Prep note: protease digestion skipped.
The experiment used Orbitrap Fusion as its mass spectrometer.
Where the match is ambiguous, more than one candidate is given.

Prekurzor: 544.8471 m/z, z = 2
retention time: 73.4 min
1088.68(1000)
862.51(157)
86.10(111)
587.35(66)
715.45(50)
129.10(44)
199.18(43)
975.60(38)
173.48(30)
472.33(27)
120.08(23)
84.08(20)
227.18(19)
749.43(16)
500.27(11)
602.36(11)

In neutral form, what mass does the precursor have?
1087.680 Da. Working: subtract the proton mass 1.00728 from the m/z, then multiply by 2.

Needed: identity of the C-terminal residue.
Leucine or isoleucine, L/I.

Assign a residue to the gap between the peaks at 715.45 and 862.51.
The gap is 147.06, which matches phenylalanine (F), residue mass 147.07.

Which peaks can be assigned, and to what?
472.33,y4
587.35,y5 +D
715.45,y6 +K
862.51,y7 +F
975.60,y8 +L
227.18,b2 +LL
199.18,a2
1088.68,p
84.08,immonium K-NH3
86.10,immonium L/I
120.08,immonium F

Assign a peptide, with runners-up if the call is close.
LLFKDAIRL
Certainty: 0.99

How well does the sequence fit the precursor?
theoretical_mz=544.8450; error=+3.9 ppm.